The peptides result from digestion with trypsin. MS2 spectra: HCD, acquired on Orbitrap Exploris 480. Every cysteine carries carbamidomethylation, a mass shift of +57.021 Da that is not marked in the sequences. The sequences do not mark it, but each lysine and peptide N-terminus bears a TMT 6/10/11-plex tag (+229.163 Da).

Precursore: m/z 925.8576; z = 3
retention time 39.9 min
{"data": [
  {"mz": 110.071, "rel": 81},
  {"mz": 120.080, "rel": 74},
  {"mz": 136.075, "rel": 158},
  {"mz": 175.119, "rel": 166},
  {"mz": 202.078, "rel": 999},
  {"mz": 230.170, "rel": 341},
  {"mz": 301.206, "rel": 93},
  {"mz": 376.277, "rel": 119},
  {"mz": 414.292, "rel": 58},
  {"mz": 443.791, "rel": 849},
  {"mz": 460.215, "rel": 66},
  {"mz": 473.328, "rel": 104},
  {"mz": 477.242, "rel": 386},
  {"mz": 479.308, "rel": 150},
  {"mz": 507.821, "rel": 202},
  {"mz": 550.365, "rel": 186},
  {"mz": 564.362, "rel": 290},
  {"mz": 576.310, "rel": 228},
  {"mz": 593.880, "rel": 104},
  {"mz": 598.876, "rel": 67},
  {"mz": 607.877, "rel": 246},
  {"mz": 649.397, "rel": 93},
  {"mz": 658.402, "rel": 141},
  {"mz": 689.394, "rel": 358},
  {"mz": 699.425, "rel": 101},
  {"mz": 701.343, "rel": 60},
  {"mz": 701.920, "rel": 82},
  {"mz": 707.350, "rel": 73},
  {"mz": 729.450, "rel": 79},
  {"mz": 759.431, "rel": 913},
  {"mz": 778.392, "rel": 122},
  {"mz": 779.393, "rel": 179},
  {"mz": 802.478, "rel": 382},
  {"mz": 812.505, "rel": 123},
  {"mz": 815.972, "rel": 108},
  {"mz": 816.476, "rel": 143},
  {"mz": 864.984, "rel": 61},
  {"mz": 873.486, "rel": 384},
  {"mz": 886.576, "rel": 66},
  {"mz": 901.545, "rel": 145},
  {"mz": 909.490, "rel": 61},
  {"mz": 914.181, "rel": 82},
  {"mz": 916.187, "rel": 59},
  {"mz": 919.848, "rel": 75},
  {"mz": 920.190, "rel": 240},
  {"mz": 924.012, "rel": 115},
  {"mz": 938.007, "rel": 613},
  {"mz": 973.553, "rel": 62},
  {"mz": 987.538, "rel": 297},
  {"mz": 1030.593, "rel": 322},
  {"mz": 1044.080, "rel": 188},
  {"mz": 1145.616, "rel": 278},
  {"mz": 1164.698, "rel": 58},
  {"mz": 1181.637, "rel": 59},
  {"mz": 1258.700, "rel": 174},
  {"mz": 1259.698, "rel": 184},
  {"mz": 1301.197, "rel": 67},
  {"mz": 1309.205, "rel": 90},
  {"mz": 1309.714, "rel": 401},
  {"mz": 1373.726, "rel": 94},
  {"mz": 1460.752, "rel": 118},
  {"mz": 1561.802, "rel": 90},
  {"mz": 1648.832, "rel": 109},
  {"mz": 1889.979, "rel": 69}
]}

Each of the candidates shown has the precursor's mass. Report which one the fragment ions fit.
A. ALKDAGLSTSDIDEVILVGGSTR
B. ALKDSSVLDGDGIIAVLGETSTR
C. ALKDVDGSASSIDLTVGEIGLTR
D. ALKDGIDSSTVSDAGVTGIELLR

A - ALKDAGLSTSDIDEVILVGGSTR. Matched b and y ions stand at 31 for A, 7 for B, 7 for C and 7 for D.

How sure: 99%
Annotated peaks:
| m/z | ion |
|---|---|
| 175.119 | y1 |
| 230.170 | intact tag |
| 301.206 | b1 |
| 414.292 | b2 |
| 443.791 | b4++ |
| 460.215 | y5-NH3 |
| 477.242 | y5 |
| 479.308 | b5++ |
| 507.821 | b6++ |
| 564.362 | b7++ |
| 576.310 | y6 |
| 598.876 | b8-H2O++ |
| 607.877 | b8++ |
| 649.397 | b9-H2O++ |
| 658.402 | b9++ |
| 689.394 | y7 |
| 701.920 | b10++ |
| 759.431 | b11++ |
| 802.478 | y8 |
| 815.972 | b12++ |
| 816.476 | b12++ iso1 |
| 873.486 | b13++ |
| 886.576 | b4 |
| 901.545 | y9 |
| 919.848 | p-H2O+++ |
| 920.190 | p-H2O+++ iso1 |
| 938.007 | b14++ |
| 987.538 | b15++ |
| 1030.593 | y10 |
| 1044.080 | b16++ |
| 1145.616 | y11 |
| 1181.637 | y21++ |
| 1258.700 | y12 |
| 1259.698 | y12 iso1 |
| 1373.726 | y13 |
| 1460.752 | y14 |
| 1561.802 | y15 |
| 1648.832 | y16 |
| 1889.979 | y19 |